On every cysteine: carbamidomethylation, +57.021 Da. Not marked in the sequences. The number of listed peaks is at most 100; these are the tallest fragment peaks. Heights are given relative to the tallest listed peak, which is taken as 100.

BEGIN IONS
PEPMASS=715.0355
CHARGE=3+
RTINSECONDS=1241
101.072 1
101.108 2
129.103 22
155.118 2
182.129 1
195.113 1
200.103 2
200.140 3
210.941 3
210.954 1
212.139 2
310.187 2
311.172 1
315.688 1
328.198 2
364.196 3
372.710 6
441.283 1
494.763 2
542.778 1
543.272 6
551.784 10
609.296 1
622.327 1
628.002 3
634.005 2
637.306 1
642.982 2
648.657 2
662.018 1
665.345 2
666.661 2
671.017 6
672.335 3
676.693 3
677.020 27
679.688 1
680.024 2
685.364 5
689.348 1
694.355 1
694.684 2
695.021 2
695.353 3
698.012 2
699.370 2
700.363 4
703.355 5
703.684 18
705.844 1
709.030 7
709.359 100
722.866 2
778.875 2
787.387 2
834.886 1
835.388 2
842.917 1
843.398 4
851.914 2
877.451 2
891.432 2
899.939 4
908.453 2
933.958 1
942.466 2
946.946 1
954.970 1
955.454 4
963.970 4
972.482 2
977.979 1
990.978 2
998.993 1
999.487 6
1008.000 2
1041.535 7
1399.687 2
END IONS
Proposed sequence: KAQLEEARDQTEAVRREN
Certainty: firm, 99%
Monoisotopic mass: 2142.0778 Da | Share of listed intensity explained: 57% | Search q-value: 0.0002 | Neutral mass: 2142.085 Da | Order not shown by the fragments: A7-R8, Q10-E12, A13-N18
Fragment annotation: 101.072 = immonium Q; 101.108 = a1; 182.129 = b2-18; 200.103 = internal AQ; 200.140 = b2; 212.139 = b4-18^2; 310.187 = b3-18; 311.172 = b3-17; 328.198 = b3; 364.196 = y6-17^2; 372.710 = y6^2; 441.283 = b4; 542.778 = y9-18^2; 543.272 = y9-17^2; 551.784 = y9^2; 609.296 = y10^2; 648.657 = y16^3; 672.335 = y17^3; 699.370 = b6; 709.030 = prec-18^3; 709.359 = prec-17^3; 722.866 = y12^2; 778.875 = y13-17^2; 787.387 = y13^2; 843.398 = y14-17^2; 851.914 = y14^2; 899.939 = y15-17^2; 908.453 = y15^2; 963.970 = y16-17^2; 972.482 = y16^2; 998.993 = y17-18^2; 999.487 = y17-17^2; 1008.000 = y17^2; 1041.535 = b9; 1399.687 = b12

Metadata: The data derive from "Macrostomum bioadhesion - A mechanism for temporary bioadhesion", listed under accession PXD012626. Sampled organism(s): Macrostomum lignano. Conditions of this sample: strain: DV1; material: tail tissue; extract: deglycosylated. Protease used: Lys-N. Instrument: Q Exactive, HCD.